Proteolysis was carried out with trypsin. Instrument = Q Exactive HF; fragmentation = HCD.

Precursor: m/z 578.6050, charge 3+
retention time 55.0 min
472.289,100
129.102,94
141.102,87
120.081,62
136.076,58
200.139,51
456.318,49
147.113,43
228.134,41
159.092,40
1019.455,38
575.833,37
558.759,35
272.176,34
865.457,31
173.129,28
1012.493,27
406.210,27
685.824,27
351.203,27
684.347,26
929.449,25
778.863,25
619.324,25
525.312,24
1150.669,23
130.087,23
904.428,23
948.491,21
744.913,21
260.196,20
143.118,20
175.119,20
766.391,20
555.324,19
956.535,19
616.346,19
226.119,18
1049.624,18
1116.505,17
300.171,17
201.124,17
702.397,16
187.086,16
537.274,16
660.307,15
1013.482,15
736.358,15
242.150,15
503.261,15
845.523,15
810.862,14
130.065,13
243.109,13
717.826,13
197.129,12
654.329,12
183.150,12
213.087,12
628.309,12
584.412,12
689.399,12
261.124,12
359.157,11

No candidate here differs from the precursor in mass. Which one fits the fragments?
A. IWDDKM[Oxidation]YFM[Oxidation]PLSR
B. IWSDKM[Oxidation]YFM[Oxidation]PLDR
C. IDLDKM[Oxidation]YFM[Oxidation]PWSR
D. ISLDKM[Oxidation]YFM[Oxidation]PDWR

A, i.e. IWDDKM[Oxidation]YFM[Oxidation]PLSR. The matched b and y ions number 9 for A, 4 for B, 2 for C and 3 for D.

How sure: near certain
Fragment matches: 472.289 [y4], 120.081 [Imm-F], 136.076 [Imm-Y], 228.134 [y4-NH3^2+], 159.092 [Imm-W], 272.176 [a2], 865.457 [y7-CH4SO], 1012.493 [y8-CH4SO], 685.824 [y11-CH4SO^2+], 929.449 [y7], 778.863 [y12-CH4SO^2+], 619.324 [y5], 175.119 [y1], 766.391 [y6], 555.324 [y5-CH4SO], 300.171 [b2], 702.397 [y6-CH4SO], 660.307 [y10^2+], 810.862 [y12^2+], 717.826 [y11^2+], 628.309 [y10-CH4SO^2+], 359.157 [internal DDK]